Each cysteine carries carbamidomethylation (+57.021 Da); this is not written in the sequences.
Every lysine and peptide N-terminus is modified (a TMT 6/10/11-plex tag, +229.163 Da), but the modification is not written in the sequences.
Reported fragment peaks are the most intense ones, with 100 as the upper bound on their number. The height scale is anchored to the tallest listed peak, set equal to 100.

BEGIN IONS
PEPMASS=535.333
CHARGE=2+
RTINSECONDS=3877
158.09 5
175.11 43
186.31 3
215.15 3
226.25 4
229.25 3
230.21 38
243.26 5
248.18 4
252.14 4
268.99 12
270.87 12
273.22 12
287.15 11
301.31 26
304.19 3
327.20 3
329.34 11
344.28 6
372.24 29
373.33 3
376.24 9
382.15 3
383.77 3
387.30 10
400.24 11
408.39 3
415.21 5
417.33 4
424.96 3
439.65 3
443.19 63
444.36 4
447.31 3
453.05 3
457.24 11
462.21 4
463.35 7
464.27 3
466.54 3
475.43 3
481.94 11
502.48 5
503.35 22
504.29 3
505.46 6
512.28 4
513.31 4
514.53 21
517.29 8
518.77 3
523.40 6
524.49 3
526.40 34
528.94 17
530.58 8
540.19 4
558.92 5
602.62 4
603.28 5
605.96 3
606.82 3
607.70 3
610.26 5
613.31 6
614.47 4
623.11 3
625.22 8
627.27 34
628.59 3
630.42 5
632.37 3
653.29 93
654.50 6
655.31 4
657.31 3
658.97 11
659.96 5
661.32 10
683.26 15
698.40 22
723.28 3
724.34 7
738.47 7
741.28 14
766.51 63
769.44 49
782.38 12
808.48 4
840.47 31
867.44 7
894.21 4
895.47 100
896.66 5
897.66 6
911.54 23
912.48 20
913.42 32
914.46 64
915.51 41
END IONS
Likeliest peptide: AAAPLIER
Chance of being right: 99%
PTMs: only the fixed ones
Formula: C45[13C]4H85N12[15N]O13
Monoisotopic mass: 1068.6494 Da
Intensity explained: 49%
Bonds covered: 6 of 7
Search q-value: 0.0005
Source protein: Cullin-associated NEDD8-dissociated protein 1 (PAPYR_1660, A0ABQ8UUC3)
Location: 373-380
Taxon: Paratrimastix pyriformis
Residues the ladder does not order: P4-L5
Peak identities: 158.09 y1-NH3, 175.11 y1, 273.22 a1, 287.15 y2-NH3, 301.31 b1, 304.19 y2, 344.28 a2, 372.24 b2, 373.33 b2 iso1, 376.24 y7-H2O++, 400.24 y3-NH3, 415.21 a3, 417.33 y3, 443.19 b3, 444.36 b3 iso1, 526.40 precursor-H2O++, 627.27 y5, 653.29 b5, 698.40 y6, 766.51 b6, 769.44 y7, 895.47 b7, 896.66 b7 iso1

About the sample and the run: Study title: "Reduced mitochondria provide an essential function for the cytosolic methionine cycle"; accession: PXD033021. The analysed material came from Paratrimastix pyriformis. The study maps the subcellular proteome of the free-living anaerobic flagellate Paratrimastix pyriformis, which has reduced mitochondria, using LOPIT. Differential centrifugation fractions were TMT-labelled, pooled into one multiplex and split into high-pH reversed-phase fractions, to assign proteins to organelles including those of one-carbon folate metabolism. The sample: material: cells; tmt channels: differential centrifugation subcellular fractions (LOPIT). Peptides were produced with trypsin as the protease. Peptides were fragmented with CID and the spectra were recorded on Orbitrap Fusion. Fragment masses are of low resolution, good to about 0.5 m/z.